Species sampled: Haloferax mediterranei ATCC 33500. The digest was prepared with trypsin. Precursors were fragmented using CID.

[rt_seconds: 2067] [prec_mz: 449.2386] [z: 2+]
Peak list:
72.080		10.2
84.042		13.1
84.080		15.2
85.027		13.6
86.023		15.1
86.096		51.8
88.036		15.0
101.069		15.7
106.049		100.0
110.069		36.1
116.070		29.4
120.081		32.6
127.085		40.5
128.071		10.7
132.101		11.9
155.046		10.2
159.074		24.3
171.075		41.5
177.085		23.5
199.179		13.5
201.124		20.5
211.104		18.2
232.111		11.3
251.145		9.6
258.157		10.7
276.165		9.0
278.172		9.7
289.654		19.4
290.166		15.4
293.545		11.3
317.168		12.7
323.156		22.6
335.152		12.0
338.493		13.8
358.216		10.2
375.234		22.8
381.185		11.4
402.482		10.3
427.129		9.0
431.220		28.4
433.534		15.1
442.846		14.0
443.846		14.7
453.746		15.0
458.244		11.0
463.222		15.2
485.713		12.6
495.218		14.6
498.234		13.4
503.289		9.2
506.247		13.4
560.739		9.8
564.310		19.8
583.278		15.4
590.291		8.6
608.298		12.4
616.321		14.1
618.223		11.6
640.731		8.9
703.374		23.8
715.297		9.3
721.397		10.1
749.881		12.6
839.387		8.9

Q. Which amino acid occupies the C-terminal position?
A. Serine (S)

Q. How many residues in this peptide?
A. A total of 8 residues.

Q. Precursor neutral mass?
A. (m/z − 1.00728) × 2 = 896.463 Da.

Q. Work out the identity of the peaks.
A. y1 +S at 106.05, y2 +A at 177.09, y3 +L at 290.17, b4 at 495.22, b5 +I at 608.30, b6 +L at 721.40, y2-H2O at 159.07, b2-H2O at 211.10, b5-H2O at 590.29, b6-H2O at 703.37, a2 at 201.12, Imm-V at 72.08, Imm-L/I at 86.10, Imm-H at 110.07

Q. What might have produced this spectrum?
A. EVEHILAS [probable]

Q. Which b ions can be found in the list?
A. b4, b5 and b6.

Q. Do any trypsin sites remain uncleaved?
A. Missed sites: 0.

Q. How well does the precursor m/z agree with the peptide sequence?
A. By calculation the m/z is 449.2374, which means an error of +2.6 ppm.

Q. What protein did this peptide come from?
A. NAD-dependent epimerase/dehydratase family protein (nolA_2, I3R0T6), residues 124 to 131.